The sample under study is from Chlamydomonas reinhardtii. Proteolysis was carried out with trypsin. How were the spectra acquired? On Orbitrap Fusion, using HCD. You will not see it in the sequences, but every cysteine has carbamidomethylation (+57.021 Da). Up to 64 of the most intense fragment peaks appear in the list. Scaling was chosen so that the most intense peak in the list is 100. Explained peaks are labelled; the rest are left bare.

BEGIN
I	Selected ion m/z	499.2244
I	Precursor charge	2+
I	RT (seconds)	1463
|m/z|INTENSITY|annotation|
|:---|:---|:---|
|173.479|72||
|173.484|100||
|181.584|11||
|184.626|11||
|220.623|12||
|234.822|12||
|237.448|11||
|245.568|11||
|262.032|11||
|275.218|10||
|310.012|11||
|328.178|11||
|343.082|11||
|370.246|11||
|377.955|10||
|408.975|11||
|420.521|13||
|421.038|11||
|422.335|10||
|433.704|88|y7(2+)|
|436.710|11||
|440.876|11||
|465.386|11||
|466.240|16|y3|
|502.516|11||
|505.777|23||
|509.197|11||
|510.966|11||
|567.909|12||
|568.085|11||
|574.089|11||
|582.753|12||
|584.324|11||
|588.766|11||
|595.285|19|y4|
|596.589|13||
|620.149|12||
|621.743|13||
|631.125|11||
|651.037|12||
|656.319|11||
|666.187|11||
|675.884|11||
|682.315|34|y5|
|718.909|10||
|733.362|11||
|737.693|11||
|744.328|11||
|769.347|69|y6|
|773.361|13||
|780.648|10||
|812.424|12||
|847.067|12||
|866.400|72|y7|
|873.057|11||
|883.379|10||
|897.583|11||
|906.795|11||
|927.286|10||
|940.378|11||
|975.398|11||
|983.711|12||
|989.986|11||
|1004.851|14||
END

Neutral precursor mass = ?
The neutral mass is 996.434 Da, from (m/z − 1.00728) × 2.

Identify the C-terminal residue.
R (arginine).

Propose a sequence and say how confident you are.
MPSSEYQR, 0.99

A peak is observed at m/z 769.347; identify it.
m/z 769.347 is labelled y6, which refers to the last 6 residues (SSEYQR), charge 1+.

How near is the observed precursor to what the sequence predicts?
With a calculated m/z of 499.2240, the error comes to +0.8 ppm.

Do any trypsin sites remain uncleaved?
Count: 0.

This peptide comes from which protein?
DNA sliding clamp PCNA (CHLRE_12g515850v5, A8JHX0), residues 139 to 146.